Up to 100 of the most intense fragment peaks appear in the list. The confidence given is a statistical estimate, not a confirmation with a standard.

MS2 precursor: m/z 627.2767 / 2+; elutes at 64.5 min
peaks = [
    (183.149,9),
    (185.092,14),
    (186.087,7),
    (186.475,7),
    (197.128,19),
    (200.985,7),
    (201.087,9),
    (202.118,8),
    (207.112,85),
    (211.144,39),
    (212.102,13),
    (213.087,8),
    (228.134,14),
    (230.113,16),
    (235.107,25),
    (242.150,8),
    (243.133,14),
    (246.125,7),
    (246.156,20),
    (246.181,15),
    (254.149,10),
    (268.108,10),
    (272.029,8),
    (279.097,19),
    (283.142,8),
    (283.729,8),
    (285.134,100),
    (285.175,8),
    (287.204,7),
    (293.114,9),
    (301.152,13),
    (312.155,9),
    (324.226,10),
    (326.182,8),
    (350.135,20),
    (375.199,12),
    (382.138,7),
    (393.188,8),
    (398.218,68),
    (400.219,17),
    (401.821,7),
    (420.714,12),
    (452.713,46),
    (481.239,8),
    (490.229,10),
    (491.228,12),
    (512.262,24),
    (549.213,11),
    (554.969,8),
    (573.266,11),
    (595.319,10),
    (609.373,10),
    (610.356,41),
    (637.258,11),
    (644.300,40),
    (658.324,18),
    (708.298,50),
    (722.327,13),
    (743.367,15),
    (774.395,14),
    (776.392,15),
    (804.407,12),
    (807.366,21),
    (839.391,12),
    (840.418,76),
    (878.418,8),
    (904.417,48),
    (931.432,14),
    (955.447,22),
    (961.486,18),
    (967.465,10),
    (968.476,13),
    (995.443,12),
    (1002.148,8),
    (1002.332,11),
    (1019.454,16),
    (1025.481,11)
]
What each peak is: 207.112 a2 | 840.418 y8-CH4SO | 708.298 y6 | 904.417 y8 | 452.713 y8²⁺ | 644.300 y6-CH4SO | 235.107 b2 | 955.447 y9-CH4SO | 807.366 y7 | 350.135 b3 | 246.156 y2 | 1019.454 y9 | 743.367 y7-CH4SO | 375.199 y3 | 420.714 y8-CH4SO²⁺ | 573.266 y5-CH4SO | 637.258 y5 | 490.229 y4 | 312.155 internal DPV
Candidate: AYDPVAM[Oxidation]DEAR
ID confidence: near certain, 99%
Mods: oxidation on M7; Calculated mass: 1252.5394 Da; Matched intensity: 39%; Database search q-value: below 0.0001; Protein: UDP-glucose 6-dehydrogenase (CT1177, Q8KD77); Position in protein: 354-364; Order not fixed by the main ion series: A1-Y2, A10-R11

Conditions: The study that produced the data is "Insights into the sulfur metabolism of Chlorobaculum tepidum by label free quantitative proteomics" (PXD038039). The origin of the sample is Chlorobaculum tepidum TLS. Recorded for this sample: material: whole cell lysate; time: 40 hours post incubation. Digestion protease: trypsin. Fragmented using HCD.